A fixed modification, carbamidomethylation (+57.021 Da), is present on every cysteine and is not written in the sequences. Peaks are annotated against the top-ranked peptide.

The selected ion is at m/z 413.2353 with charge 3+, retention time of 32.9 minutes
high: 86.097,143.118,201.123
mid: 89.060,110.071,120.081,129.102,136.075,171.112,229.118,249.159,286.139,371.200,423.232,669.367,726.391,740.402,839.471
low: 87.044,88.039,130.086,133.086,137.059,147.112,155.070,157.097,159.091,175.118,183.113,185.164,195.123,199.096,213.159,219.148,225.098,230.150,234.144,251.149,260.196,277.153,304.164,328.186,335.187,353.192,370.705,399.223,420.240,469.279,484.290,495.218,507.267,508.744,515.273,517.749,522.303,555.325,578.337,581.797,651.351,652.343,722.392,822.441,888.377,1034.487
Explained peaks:
86.10 → imm L/I
88.04 → imm D
110.07 → imm H
129.10 → y1-H2O
130.09 → y1-NH3
143.12 → a2
147.11 → y1
171.11 → b2
185.16 → internal IV-CO
201.12 → internal LD-CO
213.16 → internal IV
225.10 → internal HS
229.12 → internal LD
234.14 → y2
251.15 → internal LH
286.14 → b3
328.19 → internal DIV
335.19 → y6++
353.19 → y3-H2O
370.71 → y7++
371.20 → y3
399.22 → b4
420.24 → y8++
484.29 → y4
555.33 → y5
651.35 → y6-H2O
652.34 → y6-NH3
669.37 → y6
722.39 → y7-H2O
740.40 → y7
822.44 → y8-NH3
839.47 → y8
First choice: GLDIVANALHSK [99%]
Modifications: none; Error: +1.2 ppm; Explained intensity: 74%; Cleavages seen: 10 of 11; From protein: Band 7 domain-containing protein (NEZAVI_LOCUS4402, A0A9P0EGY4); Observed mass: 1236.684 Da; Stretches of unproven order: G1-L2

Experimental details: Taxonomy: Nezara viridula. Experimental condition: material: salivary glands; sex and stage: mature female; extract: soluble protein extract, trypsin digest. The protease here was trypsin. Instrument = Q Exactive Plus.